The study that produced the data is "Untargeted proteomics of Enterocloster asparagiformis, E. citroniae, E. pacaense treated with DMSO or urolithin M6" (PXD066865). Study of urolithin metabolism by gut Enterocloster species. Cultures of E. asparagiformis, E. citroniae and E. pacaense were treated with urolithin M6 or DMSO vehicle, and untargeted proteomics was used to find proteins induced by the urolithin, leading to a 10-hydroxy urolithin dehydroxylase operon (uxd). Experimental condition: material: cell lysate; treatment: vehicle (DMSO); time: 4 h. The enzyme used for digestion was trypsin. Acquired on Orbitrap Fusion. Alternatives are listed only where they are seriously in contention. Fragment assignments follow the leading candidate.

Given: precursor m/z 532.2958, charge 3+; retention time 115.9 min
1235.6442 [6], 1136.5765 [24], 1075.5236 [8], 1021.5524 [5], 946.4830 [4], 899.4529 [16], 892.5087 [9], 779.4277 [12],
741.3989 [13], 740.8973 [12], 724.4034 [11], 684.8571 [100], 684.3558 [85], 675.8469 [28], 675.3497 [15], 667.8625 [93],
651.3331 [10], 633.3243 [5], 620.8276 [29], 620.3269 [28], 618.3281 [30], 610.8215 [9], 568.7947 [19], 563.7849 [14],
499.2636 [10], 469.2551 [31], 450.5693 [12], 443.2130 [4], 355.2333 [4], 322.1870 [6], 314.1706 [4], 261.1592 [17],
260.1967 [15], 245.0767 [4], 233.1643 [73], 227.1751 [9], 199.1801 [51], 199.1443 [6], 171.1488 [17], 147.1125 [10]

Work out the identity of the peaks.
147.11 [y1] | 260.20 [y2] | 651.33 [y5] | 779.43 [y6] | 892.51 [y7] | 1021.55 [y8] | 1136.58 [y9] | 568.79 [y9++] | 1235.64 [y10] | 618.33 [y10++] | 667.86 [y11++] | 724.40 [y12++] | 261.16 [b2] | 633.32 [y5-H2O] | 233.16 [a2] | 314.17 [int(VVD)] | 443.21 [int(VVDE)]

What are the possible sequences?
FIVVDELKFDEIK [confident, 99%]

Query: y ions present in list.
y1, y2, y5, y6, y7, y8, y9, y10, y11 and y12.

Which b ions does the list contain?
b2.

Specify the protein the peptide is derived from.
Large ribosomal subunit protein uL4 (rplD, C0CVI5, [Clostridium] asparagiforme), residues 123 to 135; the same sequence is also encoded elsewhere (other genes: 1).